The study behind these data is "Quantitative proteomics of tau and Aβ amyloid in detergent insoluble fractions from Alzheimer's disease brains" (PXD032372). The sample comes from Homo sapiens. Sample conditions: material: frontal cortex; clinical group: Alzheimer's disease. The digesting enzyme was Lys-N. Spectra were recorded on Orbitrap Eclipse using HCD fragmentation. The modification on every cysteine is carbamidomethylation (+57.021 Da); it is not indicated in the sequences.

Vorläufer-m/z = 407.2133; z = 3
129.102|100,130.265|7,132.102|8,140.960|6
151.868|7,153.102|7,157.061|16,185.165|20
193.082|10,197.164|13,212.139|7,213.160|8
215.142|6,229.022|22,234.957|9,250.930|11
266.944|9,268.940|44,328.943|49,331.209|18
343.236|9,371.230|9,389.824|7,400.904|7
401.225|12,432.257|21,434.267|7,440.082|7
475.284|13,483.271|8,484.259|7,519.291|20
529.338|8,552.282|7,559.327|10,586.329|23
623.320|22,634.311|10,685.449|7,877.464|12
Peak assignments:
331.209 → y3
432.257 → y4
519.291 → y5
634.311 → y6
371.230 → b3
586.329 → b5
343.236 → a3
Sequence: KELSQDSTGRV, almost certain, 99%
Share of listed intensity explained: 18%
Bond coverage: 5 of 10
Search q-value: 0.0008
Order not fixed by the main ion series: K1-L3, S4-Q5, G9-V11